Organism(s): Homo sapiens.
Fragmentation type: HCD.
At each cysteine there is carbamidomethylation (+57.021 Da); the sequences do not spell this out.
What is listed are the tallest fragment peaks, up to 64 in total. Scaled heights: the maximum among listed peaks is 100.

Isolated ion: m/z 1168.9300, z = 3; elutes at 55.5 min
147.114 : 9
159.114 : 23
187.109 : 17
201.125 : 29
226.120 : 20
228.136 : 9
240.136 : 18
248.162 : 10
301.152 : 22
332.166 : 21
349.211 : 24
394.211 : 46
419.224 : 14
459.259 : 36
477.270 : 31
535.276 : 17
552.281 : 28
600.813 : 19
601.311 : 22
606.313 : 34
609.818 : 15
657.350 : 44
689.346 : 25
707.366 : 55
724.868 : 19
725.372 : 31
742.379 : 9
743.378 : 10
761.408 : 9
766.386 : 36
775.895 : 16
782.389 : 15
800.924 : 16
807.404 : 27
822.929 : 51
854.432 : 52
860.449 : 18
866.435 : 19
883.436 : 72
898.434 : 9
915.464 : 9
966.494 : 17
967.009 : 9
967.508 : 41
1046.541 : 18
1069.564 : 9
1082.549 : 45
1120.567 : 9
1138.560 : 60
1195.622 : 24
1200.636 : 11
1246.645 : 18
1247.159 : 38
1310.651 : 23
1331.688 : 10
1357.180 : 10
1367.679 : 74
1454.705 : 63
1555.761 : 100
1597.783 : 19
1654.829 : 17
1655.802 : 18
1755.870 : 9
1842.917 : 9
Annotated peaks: y1 147.114; y2 248.162; y3 349.211; y4 477.270; y5 606.313; y6 707.366; y7 854.432; y8 967.508; y9 1082.549; y10 1195.622; y11 1310.651; y12 1367.679; y13 1454.705; y14 1555.761; y15 1654.829; y16 1755.870; y17 1842.917; b2 201.125; b3 332.166; b7 725.372; b8 782.389; b9 883.436; b12 1138.560; y4-H2O 459.259; y6-H2O 689.346; b12-H2O 1120.567; int(APA) 240.136; int(PPAQ) 394.211; int(PPAQGT) 552.281
Suggested sequence: TVMPPAQGTPSAPAAATLSTVTSGDLDLFTEQTTK (0.90)
Modified residues: none
Protein match: Stromal membrane-associated protein 1 (SMAP1, Q8IYB5)
Protein positions: 257-291
Taxon: Homo sapiens
Neutral mass: 3503.768 Da
Order taken from the database: T1-V2, P4-Q7, P10-A12, P13-L18